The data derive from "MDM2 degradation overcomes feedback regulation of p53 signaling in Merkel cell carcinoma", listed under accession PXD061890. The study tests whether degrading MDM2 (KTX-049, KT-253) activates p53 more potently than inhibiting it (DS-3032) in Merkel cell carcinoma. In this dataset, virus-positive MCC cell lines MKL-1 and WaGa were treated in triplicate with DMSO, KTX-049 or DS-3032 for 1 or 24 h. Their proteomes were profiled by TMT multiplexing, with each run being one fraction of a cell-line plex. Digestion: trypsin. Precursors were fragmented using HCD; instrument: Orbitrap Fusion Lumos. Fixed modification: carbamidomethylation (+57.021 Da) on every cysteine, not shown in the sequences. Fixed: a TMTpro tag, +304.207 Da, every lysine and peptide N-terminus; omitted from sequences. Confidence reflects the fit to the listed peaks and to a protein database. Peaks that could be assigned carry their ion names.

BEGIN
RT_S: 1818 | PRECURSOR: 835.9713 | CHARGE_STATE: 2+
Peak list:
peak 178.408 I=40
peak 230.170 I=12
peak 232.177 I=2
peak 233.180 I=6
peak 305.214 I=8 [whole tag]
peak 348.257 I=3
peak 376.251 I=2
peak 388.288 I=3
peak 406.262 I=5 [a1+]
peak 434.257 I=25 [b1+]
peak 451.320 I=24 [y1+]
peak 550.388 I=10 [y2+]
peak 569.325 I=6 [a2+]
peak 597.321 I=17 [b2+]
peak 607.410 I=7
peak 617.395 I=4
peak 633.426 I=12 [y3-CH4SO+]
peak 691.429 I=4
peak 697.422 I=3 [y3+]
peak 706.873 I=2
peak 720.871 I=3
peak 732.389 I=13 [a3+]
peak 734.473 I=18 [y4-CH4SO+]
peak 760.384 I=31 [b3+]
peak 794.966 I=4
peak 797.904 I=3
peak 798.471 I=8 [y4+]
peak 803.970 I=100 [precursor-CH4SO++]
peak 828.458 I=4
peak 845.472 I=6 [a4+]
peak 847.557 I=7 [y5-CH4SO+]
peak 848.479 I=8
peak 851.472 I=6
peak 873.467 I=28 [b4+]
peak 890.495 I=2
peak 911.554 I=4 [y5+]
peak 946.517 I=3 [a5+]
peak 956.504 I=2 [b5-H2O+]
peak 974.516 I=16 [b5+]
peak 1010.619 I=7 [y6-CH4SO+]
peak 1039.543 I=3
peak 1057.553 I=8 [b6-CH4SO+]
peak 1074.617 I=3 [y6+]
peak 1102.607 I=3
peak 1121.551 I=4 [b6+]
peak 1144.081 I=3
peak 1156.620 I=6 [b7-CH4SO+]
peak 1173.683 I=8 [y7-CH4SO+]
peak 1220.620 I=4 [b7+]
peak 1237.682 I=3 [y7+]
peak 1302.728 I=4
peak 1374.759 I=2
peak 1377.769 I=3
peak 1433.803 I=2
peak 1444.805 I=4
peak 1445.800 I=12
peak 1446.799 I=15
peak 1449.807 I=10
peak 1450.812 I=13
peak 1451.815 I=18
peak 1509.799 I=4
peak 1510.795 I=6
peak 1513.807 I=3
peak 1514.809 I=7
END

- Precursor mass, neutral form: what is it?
  It is 1669.928 Da, since (m/z − 1.00728) × 2 gives that value.

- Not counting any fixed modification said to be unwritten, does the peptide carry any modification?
  Modified: yes (oxidation on M6).

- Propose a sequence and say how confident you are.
  EYYITM[+15.9949]VK
Reliability: firm, 99%